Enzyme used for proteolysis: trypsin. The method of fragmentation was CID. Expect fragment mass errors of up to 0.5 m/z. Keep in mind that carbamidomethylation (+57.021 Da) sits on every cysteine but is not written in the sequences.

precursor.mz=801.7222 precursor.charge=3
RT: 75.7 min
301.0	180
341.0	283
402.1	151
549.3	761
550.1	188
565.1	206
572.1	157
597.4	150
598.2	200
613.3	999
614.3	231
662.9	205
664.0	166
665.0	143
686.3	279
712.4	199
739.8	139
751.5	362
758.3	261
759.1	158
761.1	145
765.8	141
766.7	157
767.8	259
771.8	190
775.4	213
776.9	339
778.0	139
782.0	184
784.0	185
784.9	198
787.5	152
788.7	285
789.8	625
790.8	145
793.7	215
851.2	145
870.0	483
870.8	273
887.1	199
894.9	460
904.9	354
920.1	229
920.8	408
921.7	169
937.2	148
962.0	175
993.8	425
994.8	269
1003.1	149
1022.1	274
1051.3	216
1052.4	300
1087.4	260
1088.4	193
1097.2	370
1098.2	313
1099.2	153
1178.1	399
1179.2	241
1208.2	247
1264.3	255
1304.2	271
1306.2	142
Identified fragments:
| m/z | ion |
|---|---|
| 572.1 | y5+ |
| 758.3 | y6+ +W |
| 887.1 | y7+ +E |
| 1097.2 | y9+ +PL |
| 549.3 | y9++ |
| 613.3 | y10++ +K |
| 712.4 | y12++ +VV |
| 776.9 | y13++ +E |
| 870.0 | y14++ +W |
| 920.8 | y15++ +T |
| 993.8 | y16++ +F |
| 1051.3 | y17++ +D |
| 851.2 | b7+ |
| 1178.1 | b10+ +EVV |
| 1306.2 | b11+ +K |
| 759.1 | b13++ +PL |
| 962.0 | b8-H2O+ |
| 662.9 | y11++ or y16+++ |
| 1098.2 | y9+ M+1 |
| 1179.2 | b10+ M+1 |
First choice: DDADFTWEVVKPLEWEKPQA 0.99
Modified residues: none; Chemical formula: C111H159N25O35; Theoretical neutral mass: 2402.1430 Da; Error: +0.7 ppm; Bond coverage: 11 of 19; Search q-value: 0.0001; Measured neutral mass: 2402.145 Da